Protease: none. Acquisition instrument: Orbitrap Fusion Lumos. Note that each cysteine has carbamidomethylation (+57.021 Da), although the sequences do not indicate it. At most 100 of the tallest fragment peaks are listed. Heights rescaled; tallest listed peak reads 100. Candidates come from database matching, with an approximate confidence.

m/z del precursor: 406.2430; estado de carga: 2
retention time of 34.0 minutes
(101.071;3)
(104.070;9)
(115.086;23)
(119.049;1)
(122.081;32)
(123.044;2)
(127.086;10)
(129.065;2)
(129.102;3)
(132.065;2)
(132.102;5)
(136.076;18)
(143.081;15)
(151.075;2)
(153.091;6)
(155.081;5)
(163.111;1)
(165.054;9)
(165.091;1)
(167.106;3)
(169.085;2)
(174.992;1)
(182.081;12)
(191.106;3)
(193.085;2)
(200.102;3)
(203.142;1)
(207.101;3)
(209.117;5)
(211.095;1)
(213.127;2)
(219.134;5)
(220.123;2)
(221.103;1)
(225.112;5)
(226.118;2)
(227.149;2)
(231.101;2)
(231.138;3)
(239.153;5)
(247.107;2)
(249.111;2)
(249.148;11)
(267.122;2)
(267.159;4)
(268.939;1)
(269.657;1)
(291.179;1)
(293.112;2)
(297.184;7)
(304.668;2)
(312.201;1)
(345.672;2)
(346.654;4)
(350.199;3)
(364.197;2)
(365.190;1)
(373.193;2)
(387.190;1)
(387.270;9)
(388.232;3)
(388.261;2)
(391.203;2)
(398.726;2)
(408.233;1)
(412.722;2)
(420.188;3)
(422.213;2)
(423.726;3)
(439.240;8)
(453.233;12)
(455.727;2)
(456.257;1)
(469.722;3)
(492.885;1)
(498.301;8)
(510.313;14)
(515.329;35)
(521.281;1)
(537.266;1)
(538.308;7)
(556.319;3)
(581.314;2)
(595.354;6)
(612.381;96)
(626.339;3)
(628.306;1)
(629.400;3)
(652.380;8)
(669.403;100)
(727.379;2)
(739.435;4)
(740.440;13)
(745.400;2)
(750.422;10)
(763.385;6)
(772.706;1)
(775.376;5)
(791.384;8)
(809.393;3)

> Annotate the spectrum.
132.102: y1 +L, 387.270: y3 +RV, 515.329: y4 +Q, 612.381: y5 +P, 669.403: y6 +G, 740.440: y7 +A, 143.081: b2 +AA, 200.102: b3 +G, 581.314: b6 +PQR, 498.301: y4-NH3, 595.354: y5-NH3, 652.380: y6-NH3, 115.086: a2, 127.086: internal GP-CO, 129.065: internal AG, 155.081: internal GP, 226.118: internal PQ, 439.240: internal GPQR, 101.071: imm Q

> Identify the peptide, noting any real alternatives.
AAGPQRVL
Confidence: firm